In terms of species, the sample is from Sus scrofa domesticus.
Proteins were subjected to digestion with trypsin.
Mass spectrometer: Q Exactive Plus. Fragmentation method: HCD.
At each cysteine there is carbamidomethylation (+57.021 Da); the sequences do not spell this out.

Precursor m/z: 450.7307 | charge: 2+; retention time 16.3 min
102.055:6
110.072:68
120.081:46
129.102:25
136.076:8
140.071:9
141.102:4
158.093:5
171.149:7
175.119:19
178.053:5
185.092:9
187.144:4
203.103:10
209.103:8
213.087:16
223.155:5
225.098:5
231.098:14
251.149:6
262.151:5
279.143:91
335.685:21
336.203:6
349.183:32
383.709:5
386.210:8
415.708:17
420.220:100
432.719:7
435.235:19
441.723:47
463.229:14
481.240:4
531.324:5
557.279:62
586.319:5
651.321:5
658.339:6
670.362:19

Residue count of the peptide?
Residue count: 8.

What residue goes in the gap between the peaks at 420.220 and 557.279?
The gap is 137.059, which matches histidine (H), residue mass 137.059.

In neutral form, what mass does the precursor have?
899.447 Da, found by subtracting 1.00728 from the m/z and multiplying the difference by 2.

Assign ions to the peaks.
y1 +R 175.119
y2 +S 262.151
y3 +S 349.183
y4 +A 420.220
y5 +H 557.279
y5²⁺ 279.143
y6 +L 670.362
y6²⁺ 335.685
y7²⁺ +T 386.210
b2 +ET 231.098
b4 +LH 481.240
y1-NH3 158.093
b2-H2O 213.087
b4-H2O 463.229
a1 102.055
a2 203.103
precursor-H2O²⁺ 441.723
int. HA 209.103
int. LH-CO 223.155
int. LH 251.149
imm H 110.072

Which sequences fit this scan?
ETLHASSR - 99%